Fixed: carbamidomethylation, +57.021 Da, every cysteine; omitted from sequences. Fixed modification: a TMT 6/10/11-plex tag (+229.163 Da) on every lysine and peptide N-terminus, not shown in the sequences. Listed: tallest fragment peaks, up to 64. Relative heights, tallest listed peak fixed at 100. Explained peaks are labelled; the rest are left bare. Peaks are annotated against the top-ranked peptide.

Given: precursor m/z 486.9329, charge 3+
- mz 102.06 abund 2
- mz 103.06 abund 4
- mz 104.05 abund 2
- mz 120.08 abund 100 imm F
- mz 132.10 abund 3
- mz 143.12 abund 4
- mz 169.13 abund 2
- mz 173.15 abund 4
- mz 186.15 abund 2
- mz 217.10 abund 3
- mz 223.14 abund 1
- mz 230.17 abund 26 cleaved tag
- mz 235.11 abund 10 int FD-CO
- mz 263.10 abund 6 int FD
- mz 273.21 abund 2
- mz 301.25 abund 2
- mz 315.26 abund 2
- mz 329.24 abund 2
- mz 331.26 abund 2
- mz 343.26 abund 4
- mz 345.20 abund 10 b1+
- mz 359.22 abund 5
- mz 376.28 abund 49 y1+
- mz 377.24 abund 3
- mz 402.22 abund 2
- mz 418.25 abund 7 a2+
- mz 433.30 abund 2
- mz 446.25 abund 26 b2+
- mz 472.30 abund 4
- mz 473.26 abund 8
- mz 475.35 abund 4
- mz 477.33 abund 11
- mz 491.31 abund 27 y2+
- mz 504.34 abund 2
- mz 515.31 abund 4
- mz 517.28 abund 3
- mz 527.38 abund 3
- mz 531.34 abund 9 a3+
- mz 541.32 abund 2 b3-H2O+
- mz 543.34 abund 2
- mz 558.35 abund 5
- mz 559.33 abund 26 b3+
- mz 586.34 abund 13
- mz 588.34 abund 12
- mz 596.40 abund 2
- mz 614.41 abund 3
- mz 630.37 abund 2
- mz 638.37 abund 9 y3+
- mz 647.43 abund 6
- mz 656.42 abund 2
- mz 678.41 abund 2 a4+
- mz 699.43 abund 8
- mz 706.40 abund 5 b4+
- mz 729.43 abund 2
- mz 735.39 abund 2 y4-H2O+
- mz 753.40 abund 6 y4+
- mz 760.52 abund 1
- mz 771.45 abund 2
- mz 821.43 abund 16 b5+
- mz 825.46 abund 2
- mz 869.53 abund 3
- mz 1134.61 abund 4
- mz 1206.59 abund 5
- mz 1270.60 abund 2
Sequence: DTLFDFDK
Match confidence: confident
Modifications: only the fixed ones; Chemical formula: C62[13C]8H105N11[15N]2O20; Calculated monoisotopic mass: 1457.7808 Da; Error: -2.7 ppm; Explained intensity: 67%; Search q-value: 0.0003; Taxon: Cupriavidus necator; Precursor neutral mass: 1457.777 Da; Residues the ladder does not order: none

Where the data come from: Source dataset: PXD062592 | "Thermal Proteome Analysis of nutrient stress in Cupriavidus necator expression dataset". Source species: Cupriavidus necator H16. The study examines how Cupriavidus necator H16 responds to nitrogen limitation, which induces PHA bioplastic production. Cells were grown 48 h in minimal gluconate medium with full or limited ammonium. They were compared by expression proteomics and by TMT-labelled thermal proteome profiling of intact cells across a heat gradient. Sample conditions: strain: H16; material: cells. The proteins had been digested by trypsin. Spectra from Q Exactive. Peaks come from MaxQuant's processed lists, in which most multiply charged fragments are given as 1+.